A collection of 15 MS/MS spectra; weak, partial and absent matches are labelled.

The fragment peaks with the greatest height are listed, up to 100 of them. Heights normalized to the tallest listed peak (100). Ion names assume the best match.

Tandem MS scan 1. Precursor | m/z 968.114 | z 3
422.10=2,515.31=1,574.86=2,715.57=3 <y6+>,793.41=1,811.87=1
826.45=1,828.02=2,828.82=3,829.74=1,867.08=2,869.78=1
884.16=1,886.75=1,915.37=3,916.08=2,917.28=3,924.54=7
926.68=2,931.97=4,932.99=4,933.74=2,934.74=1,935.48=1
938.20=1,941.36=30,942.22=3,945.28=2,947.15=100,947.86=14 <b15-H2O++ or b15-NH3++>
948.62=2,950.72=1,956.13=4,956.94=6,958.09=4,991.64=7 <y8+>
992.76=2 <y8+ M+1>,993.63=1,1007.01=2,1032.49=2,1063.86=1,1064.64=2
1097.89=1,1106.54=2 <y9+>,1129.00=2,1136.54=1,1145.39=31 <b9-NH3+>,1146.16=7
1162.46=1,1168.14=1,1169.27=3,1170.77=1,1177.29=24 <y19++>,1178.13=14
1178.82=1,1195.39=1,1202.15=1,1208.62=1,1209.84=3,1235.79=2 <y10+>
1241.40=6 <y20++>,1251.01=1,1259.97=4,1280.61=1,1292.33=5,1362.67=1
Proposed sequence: C[+57.0215]C[+57.0215]TKPESE[+14.0157]RM[+15.9949]PC[+57.0215]TEDYLSLILNR, 45% / C[+57.0215]C[+57.0215]TKPESER[+14.0157]M[+15.9949]PC[+57.0215]TEDYLSLILNR, 15% / C[+57.0215]C[+57.0215]TKPE[+14.0157]SERM[+15.9949]PC[+57.0215]TEDYLSLILNR, 10% / C[+57.0215]C[+57.0215]TKPESERM[+15.9949]PC[+57.0215]TE[+14.0157]DYLSLILNR, 10% / other, 20%
Too few site-determining ions to place the modification firmly.

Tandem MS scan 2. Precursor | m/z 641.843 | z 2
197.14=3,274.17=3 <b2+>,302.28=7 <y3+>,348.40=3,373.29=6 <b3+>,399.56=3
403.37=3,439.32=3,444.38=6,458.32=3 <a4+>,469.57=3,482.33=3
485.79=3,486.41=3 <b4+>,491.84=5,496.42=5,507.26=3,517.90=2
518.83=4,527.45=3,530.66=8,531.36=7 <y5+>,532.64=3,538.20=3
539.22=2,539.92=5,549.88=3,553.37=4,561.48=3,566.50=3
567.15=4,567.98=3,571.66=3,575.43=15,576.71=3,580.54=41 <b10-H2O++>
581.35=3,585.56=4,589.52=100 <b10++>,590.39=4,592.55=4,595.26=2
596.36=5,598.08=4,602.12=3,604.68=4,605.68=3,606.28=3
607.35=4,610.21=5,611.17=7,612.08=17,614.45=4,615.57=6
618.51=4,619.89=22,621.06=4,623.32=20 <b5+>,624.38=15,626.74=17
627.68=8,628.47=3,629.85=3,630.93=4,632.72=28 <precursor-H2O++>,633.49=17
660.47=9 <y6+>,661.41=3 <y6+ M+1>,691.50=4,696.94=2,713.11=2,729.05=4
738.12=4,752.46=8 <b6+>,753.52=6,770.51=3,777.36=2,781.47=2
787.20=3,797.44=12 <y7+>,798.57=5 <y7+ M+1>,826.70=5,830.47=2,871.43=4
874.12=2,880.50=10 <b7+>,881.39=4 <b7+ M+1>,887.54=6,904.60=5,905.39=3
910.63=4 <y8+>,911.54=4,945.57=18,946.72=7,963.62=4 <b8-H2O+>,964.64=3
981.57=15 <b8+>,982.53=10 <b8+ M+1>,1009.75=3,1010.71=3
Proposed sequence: LC[+57.0215]VLHEKTPVS, 99%
Modifications: carbamidomethylation on C2

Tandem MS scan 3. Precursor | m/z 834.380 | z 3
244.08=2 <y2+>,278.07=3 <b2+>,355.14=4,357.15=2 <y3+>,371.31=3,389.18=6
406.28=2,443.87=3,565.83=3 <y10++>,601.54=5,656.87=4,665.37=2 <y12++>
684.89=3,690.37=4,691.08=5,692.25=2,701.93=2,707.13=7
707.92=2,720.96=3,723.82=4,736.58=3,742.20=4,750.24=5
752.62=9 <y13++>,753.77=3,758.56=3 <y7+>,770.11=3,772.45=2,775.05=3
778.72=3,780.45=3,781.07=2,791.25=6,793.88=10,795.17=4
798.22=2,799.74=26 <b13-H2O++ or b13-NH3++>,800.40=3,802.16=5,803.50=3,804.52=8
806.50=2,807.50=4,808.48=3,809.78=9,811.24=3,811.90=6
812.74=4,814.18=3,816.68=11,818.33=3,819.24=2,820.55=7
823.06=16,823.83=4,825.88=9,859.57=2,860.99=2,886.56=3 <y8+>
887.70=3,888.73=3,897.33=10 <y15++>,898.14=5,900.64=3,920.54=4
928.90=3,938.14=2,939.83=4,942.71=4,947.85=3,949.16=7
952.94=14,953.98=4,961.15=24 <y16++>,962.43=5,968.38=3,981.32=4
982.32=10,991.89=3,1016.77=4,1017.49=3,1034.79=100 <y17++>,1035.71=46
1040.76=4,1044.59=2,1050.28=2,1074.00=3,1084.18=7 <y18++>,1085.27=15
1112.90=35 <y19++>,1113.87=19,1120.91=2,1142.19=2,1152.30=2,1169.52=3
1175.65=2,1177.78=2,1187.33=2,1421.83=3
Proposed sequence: YNGVFQEC[+57.0215]C[+71.0371]QAEDKGAC[+57.0215]LLPK, 75% / other, 25%

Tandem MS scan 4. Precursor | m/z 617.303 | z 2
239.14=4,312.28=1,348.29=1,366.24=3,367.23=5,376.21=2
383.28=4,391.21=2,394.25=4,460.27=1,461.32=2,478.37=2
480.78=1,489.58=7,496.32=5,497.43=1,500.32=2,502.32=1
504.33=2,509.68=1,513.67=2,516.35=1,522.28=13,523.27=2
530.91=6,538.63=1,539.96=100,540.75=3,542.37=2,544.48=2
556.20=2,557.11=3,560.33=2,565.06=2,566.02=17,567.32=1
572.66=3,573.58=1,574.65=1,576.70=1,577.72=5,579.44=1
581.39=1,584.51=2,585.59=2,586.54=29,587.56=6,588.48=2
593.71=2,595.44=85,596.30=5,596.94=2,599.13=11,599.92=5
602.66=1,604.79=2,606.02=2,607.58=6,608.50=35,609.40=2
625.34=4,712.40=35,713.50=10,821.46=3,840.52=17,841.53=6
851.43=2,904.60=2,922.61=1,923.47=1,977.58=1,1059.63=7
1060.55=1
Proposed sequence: unidentified

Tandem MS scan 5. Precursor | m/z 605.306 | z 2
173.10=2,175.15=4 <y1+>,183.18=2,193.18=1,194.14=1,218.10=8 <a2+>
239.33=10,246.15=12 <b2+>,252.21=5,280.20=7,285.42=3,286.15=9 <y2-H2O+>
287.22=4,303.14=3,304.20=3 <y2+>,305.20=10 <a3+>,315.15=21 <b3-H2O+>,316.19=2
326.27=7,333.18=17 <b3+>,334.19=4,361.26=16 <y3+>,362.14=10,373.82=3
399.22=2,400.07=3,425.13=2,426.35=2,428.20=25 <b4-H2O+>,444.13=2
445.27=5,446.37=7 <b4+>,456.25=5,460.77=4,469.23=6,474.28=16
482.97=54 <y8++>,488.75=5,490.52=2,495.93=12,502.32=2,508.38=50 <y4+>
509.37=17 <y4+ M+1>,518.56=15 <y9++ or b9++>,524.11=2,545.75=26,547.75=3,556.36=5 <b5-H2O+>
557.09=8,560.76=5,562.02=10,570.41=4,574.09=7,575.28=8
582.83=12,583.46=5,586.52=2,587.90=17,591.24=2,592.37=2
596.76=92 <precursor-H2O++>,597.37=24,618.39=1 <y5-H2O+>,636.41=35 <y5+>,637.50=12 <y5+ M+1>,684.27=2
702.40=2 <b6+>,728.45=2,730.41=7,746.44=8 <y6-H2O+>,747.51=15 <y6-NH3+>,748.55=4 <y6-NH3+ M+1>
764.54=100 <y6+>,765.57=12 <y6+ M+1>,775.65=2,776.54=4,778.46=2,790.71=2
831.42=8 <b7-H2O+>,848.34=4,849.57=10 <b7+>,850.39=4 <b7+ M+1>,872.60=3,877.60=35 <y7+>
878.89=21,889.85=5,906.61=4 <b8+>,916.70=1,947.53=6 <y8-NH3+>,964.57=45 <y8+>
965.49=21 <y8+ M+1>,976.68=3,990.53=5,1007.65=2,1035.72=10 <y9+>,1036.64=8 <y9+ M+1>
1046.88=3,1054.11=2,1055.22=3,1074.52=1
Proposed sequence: C[+71.0371]ASIQKFGER, 35% / C[+71.0371]ASLQKFGER, 35% / other, 30%
I/L variants: identical fragment masses.

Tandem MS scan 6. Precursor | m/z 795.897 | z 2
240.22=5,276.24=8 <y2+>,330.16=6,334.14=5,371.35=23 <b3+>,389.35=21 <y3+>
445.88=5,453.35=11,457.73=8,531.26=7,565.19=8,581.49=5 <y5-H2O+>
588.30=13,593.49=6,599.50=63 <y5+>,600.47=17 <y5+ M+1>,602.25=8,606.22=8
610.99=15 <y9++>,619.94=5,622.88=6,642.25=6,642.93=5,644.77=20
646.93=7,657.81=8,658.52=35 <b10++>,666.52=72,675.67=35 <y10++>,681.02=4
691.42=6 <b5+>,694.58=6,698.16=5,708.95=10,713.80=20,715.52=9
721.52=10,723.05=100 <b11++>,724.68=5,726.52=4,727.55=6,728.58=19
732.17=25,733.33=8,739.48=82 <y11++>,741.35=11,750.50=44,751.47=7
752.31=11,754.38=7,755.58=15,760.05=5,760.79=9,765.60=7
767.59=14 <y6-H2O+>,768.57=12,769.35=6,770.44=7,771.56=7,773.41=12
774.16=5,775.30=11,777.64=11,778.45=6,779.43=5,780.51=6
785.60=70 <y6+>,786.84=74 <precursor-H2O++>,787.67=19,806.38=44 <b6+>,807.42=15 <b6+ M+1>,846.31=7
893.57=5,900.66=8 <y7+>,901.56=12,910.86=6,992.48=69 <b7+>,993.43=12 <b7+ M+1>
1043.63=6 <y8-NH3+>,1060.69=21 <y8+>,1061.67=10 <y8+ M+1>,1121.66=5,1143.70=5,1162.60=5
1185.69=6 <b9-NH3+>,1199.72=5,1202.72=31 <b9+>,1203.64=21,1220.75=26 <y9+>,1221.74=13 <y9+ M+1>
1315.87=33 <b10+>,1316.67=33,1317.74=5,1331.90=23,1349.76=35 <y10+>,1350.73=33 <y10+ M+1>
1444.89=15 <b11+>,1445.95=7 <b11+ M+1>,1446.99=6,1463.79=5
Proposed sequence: LKEC[+57.0215]C[+57.0215]DK[+58.0055]PLLEK, 75% / other, 25%

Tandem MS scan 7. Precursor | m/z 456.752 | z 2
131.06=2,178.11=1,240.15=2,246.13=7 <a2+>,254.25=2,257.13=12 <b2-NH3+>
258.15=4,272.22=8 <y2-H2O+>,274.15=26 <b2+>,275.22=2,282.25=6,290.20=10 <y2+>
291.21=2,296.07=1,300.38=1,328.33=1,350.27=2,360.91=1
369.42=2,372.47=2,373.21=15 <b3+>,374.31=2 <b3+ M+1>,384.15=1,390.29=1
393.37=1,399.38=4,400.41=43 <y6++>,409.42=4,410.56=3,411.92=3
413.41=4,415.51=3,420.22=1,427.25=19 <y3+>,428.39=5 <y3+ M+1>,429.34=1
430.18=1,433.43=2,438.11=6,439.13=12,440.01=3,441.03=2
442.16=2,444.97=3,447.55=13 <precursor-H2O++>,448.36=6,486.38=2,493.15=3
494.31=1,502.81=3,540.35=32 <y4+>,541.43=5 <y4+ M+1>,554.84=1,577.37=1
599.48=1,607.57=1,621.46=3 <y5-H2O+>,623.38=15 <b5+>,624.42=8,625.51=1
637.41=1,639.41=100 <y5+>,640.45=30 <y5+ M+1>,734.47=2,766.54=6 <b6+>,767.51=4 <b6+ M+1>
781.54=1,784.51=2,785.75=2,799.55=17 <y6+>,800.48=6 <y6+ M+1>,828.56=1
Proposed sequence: LC[+57.0215]VLHE[+14.0157]K, 90%
Modifications: carbamidomethylation on C2 and methylation on E6

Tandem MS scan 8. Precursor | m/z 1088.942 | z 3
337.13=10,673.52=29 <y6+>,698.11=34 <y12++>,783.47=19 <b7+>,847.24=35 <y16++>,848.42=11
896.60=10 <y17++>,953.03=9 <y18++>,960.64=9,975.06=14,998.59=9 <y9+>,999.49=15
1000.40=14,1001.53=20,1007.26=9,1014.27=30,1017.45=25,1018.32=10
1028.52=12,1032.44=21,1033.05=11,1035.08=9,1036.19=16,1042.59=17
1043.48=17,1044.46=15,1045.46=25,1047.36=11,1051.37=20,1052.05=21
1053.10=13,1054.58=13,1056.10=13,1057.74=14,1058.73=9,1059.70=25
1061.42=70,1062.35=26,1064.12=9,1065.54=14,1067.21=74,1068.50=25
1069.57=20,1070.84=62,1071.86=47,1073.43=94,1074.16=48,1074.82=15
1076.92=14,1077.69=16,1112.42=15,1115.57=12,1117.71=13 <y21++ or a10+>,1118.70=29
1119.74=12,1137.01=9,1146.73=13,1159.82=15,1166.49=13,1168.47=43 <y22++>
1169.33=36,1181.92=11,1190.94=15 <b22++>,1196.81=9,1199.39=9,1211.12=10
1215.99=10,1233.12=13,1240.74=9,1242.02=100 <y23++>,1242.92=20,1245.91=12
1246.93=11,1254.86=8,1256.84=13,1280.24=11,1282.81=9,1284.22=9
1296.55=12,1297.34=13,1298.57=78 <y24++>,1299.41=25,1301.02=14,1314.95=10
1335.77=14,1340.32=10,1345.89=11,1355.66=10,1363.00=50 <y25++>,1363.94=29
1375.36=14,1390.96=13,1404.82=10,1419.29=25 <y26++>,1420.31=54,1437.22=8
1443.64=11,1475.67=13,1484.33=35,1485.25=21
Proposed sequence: IGKELELFTNSQLVGAGLPLWLPN[+0.9840]GATIRR, 95%
Modifications: deamidation on N24

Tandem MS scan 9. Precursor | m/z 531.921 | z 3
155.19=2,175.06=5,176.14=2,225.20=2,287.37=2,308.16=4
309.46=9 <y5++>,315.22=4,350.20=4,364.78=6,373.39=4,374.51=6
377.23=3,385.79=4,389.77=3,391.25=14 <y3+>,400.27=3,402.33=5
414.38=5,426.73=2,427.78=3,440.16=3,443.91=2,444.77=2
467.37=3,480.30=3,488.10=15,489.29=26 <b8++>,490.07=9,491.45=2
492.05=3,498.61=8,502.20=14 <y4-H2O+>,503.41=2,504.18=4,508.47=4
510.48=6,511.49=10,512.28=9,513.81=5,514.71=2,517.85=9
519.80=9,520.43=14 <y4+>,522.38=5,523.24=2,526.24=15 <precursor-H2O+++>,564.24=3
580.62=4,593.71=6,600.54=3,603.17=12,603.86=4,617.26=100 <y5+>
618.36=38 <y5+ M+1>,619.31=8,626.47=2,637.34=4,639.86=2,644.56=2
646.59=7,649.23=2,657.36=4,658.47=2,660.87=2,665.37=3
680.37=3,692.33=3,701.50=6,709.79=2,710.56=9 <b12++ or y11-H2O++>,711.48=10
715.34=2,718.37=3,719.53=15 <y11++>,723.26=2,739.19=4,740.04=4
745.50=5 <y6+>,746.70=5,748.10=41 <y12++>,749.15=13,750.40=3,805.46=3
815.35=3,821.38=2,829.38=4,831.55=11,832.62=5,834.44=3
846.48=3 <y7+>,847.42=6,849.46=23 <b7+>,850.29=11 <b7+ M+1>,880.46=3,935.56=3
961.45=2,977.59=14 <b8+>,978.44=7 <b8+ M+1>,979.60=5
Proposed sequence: VGTR[+14.0157]C[+57.0215]C[+57.0215]TKPESER, 70% / other, 30%

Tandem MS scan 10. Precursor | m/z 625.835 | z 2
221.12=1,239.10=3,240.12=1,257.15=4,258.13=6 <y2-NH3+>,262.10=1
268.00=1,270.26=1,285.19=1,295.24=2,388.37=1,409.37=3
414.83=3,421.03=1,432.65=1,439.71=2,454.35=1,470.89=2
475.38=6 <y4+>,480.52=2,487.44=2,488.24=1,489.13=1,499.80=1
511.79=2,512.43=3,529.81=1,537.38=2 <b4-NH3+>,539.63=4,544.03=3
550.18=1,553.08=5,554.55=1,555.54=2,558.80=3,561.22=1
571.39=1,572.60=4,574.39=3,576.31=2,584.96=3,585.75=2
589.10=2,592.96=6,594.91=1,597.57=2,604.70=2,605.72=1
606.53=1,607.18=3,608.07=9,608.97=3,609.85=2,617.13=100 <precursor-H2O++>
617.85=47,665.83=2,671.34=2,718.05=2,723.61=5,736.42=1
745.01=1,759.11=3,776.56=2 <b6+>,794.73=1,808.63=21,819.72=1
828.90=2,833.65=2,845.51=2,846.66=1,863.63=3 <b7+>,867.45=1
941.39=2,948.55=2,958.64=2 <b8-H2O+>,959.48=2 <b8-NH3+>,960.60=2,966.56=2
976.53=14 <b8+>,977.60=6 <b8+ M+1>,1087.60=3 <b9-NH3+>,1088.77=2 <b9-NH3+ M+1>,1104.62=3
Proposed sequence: QRLRC[+47.9847]ASIQK, 85% / other, 15%
Modifications: trioxidation on C5

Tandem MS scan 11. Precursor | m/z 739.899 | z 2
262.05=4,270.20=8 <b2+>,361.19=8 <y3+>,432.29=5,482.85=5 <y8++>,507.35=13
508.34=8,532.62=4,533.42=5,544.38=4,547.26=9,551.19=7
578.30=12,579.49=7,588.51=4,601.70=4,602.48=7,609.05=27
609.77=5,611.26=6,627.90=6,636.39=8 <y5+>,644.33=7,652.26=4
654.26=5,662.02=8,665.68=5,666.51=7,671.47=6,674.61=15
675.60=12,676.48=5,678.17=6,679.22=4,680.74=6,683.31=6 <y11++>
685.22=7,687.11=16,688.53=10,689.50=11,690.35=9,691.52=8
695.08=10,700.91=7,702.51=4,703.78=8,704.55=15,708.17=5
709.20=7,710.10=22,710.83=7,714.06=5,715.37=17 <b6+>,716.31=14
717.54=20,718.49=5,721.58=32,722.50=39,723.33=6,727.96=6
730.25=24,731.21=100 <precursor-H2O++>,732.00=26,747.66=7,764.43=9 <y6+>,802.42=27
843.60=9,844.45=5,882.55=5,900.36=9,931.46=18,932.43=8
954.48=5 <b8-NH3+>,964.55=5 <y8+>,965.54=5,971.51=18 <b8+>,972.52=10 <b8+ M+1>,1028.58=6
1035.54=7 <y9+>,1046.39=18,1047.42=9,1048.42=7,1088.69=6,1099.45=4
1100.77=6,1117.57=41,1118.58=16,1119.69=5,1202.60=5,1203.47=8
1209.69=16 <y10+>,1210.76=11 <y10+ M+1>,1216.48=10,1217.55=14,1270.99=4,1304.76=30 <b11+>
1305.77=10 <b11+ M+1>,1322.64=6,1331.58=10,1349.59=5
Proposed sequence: LRC[+71.0371]ASIQKFGER, 90%
Modifications: propionamide on C3

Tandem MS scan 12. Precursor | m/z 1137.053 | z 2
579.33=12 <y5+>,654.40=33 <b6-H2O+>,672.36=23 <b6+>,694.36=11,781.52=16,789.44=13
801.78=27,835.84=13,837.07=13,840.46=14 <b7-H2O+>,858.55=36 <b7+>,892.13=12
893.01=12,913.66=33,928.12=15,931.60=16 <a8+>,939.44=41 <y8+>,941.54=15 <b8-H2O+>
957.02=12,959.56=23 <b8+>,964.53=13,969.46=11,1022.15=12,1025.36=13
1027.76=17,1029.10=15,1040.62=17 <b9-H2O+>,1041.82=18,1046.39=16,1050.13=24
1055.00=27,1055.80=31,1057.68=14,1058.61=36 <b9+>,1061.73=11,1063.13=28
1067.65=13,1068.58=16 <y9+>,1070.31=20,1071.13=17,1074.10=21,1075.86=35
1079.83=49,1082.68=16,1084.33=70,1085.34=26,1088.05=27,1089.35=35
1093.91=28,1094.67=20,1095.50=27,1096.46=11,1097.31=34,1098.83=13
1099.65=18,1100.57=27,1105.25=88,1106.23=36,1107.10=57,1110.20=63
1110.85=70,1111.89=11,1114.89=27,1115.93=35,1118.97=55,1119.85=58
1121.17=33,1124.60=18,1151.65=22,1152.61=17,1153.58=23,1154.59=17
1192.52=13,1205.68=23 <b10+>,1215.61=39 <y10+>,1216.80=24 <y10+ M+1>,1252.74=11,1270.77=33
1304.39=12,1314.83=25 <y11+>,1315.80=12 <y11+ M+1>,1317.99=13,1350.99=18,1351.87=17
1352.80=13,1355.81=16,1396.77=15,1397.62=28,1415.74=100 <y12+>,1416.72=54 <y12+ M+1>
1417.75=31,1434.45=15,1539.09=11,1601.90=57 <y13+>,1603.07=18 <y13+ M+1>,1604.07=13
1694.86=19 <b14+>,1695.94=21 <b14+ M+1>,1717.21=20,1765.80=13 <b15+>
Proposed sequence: ATEEQLK[+58.0055]TVM[+15.9949]ENFVAFVDK, 75% / other, 25%

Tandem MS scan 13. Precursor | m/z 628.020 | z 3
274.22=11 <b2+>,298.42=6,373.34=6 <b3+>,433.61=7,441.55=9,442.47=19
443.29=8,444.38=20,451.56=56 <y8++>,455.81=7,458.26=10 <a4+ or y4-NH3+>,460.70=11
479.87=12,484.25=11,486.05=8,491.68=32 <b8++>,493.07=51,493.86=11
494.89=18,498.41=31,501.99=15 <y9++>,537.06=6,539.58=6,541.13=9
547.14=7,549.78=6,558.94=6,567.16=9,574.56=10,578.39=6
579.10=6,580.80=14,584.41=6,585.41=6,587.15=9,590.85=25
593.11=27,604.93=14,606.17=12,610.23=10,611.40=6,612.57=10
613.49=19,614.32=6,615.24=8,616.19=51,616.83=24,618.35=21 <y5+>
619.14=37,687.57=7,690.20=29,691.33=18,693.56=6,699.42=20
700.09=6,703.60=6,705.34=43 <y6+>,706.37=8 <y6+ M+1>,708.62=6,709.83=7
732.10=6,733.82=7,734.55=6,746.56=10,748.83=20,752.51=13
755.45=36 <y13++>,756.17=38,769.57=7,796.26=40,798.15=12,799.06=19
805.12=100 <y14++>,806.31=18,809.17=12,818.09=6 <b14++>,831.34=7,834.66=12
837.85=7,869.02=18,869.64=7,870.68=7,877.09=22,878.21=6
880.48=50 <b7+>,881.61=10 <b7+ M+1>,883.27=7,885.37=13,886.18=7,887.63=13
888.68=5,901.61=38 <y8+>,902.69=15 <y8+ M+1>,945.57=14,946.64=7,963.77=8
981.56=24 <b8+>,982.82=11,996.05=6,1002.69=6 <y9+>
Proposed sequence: LC[+57.0215]VLHEKTPVSE[+14.0157]KVTK, 70% / LC[+57.0215]VLHEKTPVSEK[+14.0157]VTK, 15% / other, 15%
Too few site-determining ions to place the modification firmly.

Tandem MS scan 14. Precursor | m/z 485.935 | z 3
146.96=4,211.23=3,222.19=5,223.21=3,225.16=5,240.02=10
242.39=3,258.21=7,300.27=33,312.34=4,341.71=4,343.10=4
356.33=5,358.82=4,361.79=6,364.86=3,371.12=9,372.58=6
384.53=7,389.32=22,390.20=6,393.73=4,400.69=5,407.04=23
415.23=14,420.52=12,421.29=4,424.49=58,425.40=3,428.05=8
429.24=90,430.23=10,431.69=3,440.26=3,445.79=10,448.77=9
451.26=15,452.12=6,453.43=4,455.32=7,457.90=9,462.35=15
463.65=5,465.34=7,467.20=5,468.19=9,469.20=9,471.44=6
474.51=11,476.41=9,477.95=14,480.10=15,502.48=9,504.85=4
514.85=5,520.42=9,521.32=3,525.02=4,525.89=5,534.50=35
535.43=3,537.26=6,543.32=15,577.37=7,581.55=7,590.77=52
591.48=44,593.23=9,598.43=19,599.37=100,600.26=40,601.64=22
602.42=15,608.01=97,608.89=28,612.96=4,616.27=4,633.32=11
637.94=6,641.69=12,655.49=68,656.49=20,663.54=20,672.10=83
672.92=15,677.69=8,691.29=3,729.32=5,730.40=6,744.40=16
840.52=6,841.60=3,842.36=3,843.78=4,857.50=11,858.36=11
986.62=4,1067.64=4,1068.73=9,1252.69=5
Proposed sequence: none found

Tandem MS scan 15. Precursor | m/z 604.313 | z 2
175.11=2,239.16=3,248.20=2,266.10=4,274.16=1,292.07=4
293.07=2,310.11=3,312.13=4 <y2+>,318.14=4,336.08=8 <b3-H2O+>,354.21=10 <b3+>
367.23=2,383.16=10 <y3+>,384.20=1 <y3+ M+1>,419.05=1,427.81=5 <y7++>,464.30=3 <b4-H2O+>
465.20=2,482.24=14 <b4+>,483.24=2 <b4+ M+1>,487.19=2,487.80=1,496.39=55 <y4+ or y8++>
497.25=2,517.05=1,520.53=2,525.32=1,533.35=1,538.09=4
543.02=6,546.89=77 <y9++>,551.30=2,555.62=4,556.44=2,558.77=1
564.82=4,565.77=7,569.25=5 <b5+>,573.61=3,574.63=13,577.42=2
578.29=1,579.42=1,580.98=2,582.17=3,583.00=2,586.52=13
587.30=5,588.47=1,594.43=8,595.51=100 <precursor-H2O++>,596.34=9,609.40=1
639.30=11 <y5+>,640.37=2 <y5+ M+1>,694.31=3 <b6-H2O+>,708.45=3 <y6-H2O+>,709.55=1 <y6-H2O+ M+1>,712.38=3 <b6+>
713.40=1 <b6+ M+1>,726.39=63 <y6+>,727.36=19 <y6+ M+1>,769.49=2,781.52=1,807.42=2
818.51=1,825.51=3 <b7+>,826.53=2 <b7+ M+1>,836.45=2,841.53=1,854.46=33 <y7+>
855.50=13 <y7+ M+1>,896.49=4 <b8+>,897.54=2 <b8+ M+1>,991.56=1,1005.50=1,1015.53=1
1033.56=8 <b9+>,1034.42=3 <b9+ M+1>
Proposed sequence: DTHKSE[+14.0157]IAHR, 90%
Modifications: methylation on E6

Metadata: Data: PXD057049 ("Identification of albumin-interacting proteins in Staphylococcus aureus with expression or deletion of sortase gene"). The biological source of the sample is Staphylococcus aureus. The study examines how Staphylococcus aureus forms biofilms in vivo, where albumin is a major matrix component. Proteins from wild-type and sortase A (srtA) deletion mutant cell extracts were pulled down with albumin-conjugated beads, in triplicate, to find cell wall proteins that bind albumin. The sample: genotype: srtA deletion; treatment: albumin bait; extract: albumin pull-down. Digestion was done with trypsin. The peptide ions were fragmented by CID; the mass spectrometer was LTQ Orbitrap Elite. Low-resolution MS/MS; allow 0.5 m/z on fragment masses.